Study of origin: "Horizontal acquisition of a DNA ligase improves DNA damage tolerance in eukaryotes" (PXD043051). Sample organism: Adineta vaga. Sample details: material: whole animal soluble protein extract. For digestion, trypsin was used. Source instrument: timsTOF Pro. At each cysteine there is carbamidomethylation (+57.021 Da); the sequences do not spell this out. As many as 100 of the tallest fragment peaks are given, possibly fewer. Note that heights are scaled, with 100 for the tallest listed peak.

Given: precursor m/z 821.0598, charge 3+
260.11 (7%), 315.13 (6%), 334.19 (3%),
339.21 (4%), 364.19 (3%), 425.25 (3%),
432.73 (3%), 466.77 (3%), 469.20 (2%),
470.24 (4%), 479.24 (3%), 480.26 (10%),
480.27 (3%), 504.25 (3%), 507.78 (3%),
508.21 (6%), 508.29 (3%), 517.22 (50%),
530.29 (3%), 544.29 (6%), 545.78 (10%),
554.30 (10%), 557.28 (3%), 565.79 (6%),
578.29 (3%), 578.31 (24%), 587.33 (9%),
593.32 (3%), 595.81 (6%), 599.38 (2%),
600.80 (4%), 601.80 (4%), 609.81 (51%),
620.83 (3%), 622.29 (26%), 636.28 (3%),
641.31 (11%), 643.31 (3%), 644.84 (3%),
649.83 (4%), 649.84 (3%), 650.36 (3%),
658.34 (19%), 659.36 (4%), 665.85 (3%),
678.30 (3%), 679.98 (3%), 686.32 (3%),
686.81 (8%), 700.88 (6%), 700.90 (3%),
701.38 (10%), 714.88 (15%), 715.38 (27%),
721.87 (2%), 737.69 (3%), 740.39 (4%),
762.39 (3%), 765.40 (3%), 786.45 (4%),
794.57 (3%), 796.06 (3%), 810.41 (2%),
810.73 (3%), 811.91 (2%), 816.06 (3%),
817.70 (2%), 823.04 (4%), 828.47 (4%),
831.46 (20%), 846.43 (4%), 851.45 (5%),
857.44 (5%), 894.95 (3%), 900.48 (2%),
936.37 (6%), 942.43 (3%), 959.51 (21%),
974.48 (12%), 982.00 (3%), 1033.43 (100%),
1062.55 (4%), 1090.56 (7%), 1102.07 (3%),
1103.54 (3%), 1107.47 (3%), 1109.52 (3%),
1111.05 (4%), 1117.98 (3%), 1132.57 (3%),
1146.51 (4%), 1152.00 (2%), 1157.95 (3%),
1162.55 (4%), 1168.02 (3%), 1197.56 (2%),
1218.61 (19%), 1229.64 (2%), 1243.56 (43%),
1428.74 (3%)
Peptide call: MLPHVPGVQMQPIPDDAMDVDR
ID confidence: 90%
Other contenders: none found
PTMs: none
Formula: C105H169N29O33S3
Calculated monoisotopic mass: 2460.1600 Da
Mass error: -1.0 ppm
Matched intensity: 63%
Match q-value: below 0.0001
Assigned peaks: 1033.43 y9 | 609.81 b11 2+ | 517.22 y9 2+ | 1243.56 y11 | 622.29 y11 2+ | 578.31 b5 | 959.51 b9 | 831.46 b8 | 1218.61 b11 | 658.34 b12 2+ | 714.88 b13 2+ | 641.31 int(PGVQMQ) | 480.26 b9 2+ | 545.78 b10 2+ | 587.33 int(PHVPGV) | 1090.56 b10 | 260.11 int(QM) | 508.21 y9-H2O 2+ | 936.37 y8 | 470.24 int(MQPI) | 1146.51 y10 | 600.80 b11-H2O 2+ | 649.83 b12-NH3 2+ | 1428.74 b13 | 504.25 y4 | 334.19 int(PHV) | 479.24 b4 | 942.43 y17 2+ | 686.32 y12 2+ | 811.91 b15-H2O 2+